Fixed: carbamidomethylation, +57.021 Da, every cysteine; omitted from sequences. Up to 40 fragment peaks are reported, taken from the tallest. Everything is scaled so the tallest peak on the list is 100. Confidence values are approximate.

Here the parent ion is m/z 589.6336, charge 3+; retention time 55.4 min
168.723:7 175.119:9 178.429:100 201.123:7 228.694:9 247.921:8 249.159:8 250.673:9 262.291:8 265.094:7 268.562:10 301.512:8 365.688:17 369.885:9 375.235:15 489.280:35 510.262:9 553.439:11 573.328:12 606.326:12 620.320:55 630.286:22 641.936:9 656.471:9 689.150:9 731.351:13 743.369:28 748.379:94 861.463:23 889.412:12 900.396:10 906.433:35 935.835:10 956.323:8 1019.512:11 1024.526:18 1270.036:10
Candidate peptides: {"DNAKNSLYLQMNSLR": 0.99}
Modified residues: none
Bond coverage: 8 of 14
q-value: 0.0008
Neutral mass: 1765.879 Da
Fragment assignments:
m/z 175.12: y1
m/z 375.24: y3
m/z 489.28: y4
m/z 620.32: y5
m/z 748.38: y6
m/z 861.46: y7
m/z 1024.53: y8
m/z 630.29: b6
m/z 743.37: b7
m/z 906.43: b8
m/z 1019.51: b9
m/z 510.26: b9^2
m/z 731.35: y6-NH3
m/z 365.69: y6-H2O^2
m/z 889.41: b8-NH3
m/z 201.12: int SL

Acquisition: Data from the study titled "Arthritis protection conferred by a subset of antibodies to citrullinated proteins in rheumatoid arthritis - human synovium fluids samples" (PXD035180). Taxonomy: Homo sapiens. Synovial fluid from rheumatoid arthritis patients was subjected to immunoprecipitation with monoclonal anti-citrullinated protein antibodies (E4, L2, and the non-citrulline-binding mutant E4m) to identify captured proteins. Experimental condition: material: synovial fluid, immunoprecipitated; clinical group: rheumatoid arthritis. Peptides were produced with trypsin as the protease. Recorded with HCD fragmentation (instrument: Orbitrap Fusion Lumos).